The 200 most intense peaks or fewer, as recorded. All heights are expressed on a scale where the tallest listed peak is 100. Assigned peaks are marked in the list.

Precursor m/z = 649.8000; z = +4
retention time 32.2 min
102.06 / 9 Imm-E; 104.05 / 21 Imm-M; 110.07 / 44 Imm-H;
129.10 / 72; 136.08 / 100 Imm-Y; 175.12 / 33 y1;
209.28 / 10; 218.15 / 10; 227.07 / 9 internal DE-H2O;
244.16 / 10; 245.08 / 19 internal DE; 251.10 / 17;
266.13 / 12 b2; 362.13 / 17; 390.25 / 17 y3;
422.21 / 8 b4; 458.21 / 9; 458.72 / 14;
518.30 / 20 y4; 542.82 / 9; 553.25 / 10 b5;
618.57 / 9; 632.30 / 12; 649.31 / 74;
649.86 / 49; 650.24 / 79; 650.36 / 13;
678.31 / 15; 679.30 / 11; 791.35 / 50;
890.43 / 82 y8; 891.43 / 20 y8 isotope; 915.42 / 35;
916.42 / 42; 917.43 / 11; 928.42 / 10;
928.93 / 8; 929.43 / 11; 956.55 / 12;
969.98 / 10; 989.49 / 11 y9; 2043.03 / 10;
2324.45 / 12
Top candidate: HQGVMVGM[+15.9949]GQKDC[+57.0215]YVGDEAQSKR (85%); alternatively HQGVM[+15.9949]VGMGQKDC[+57.0215]YVGDEAQSKR (5%)
These differ only in where the modification sits.
Mods: oxidation on M8 and carbamidomethylation on C13
Calculated monoisotopic mass: 2595.1628 Da
Backbone bonds with an ion: 8 of 22
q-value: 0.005
Observed mass: 2595.171 Da
Order not shown by the fragments: H1-Q2, G3-V4, V6-Y14, G16-A19, S21-K22

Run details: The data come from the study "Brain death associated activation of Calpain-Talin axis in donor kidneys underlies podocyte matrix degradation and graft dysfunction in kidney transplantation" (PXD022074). The sample material stems from Homo sapiens. Conditions of this sample: run type: fraction series; material: kidney cortex biopsy, pooled; fraction: gel slice 15. The proteins underwent trypsin digestion. The mass spectrometer was Q Exactive HF.